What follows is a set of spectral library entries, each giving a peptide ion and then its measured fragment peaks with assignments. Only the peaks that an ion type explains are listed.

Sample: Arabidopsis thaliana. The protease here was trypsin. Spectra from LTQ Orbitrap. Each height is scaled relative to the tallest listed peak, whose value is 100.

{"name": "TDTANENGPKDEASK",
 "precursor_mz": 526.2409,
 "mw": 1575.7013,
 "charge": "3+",
 "peaks": [[129.102, 12, "y1-H2O"], [189.086, 24, "a2"], [217.082, 43, "b2"], [234.145, 18, "y2"], [416.213, 19, "y8^2+"], [473.238, 19, "y9^2+"], [520.242, 20, "prec-H2O^3+"], [520.572, 21, "prec-H2O^3+ isotope"], [594.779, 98, "y11^2+"], [630.297, 72, "y12^2+"], [680.820, 100, "y13^2+"], [738.332, 21, "y14^2+"], [738.834, 26, "y14^2+ isotope"]]}
How sure: 99%

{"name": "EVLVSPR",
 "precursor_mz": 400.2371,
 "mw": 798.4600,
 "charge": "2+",
 "peaks": [[158.091, 7, "y1-NH3"], [175.118, 28, "y1"], [201.123, 42, "a2"], [229.118, 31, "b2"], [255.145, 35, "y2-NH3"], [272.173, 7, "y2"], [342.177, 8, "y3-NH3"], [359.204, 54, "y3"], [458.272, 100, "y4"], [571.357, 92, "y5"]]}
How sure: 98%

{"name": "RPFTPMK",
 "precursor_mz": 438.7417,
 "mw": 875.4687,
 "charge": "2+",
 "peaks": [[129.102, 26, "y1-H2O"], [130.086, 35, "y1-NH3"], [147.113, 35, "y1"], [254.161, 7, "b2"], [278.154, 10, "y2"], [291.164, 10, "b5-H2O^2+"], [375.206, 15, "y3"], [401.230, 8, "b3"], [430.231, 7, "prec-NH3^2+"], [474.283, 11, "a4"], [484.266, 30, "b4-H2O"], [502.277, 100, "b4"], [702.375, 59, "a6"], [720.373, 5, "y6"], [730.370, 52, "b6"]]}
How sure: 99%

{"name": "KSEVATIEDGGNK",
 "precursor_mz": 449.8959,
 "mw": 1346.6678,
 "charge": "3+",
 "peaks": [[129.102, 52, "y1-H2O"], [130.086, 16, "y1-NH3"], [147.113, 22, "y1"], [173.092, 10, "b3^2+"], [318.181, 11, "y3"], [375.202, 42, "y4"], [444.243, 28, "b4"], [490.231, 58, "y5"], [515.287, 20, "b5"], [598.328, 45, "b6-H2O"], [601.268, 37, "y6-H2O"], [602.254, 9, "y6-NH3"], [616.336, 58, "b6"], [619.274, 100, "y6"], [711.411, 12, "b7-H2O"], [729.413, 13, "b7"], [732.361, 21, "y7"]]}
How sure: 99%